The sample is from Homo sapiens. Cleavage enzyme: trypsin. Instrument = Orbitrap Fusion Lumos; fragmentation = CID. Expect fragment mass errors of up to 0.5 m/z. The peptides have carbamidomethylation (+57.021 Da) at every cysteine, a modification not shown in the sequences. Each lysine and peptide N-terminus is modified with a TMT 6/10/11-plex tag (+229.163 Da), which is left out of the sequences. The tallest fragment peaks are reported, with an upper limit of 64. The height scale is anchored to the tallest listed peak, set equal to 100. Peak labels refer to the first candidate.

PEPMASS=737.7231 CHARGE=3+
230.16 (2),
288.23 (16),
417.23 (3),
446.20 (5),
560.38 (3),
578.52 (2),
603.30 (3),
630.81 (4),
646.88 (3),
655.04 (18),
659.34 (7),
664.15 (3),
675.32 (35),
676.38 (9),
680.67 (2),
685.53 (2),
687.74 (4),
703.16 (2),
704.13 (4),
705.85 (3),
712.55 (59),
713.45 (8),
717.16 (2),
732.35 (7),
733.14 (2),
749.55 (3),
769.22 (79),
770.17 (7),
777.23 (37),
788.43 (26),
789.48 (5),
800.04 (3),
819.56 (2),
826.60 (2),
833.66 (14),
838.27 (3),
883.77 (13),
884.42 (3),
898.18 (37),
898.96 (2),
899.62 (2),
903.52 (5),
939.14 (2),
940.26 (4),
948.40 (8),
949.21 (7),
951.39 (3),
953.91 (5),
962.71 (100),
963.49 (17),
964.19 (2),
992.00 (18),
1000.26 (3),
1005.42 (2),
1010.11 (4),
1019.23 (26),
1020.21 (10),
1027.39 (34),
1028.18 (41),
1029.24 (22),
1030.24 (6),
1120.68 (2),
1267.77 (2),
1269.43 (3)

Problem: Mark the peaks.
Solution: 288.23: y2 | 417.23: y3 | 659.34: y5 | 788.43: y6 | 903.52: y7 | 630.81: y8^2 | 769.22: y10^2 | 826.60: y11^2 | 883.77: y12^2 | 446.20: b2 | 560.38: b3 | 675.32: b4 | 838.27: b5 | 951.39: b6 | 655.04: b7^2 | 712.55: b8^2 | 777.23: b9^2 | 833.66: b10^2 | 898.18: b11^2 | 962.71: b12^2 | 1019.23: b13^2 | 676.38: b4+i | 789.48: y6+i

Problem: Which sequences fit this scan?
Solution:
  SENDYLKDEIEELR (99%)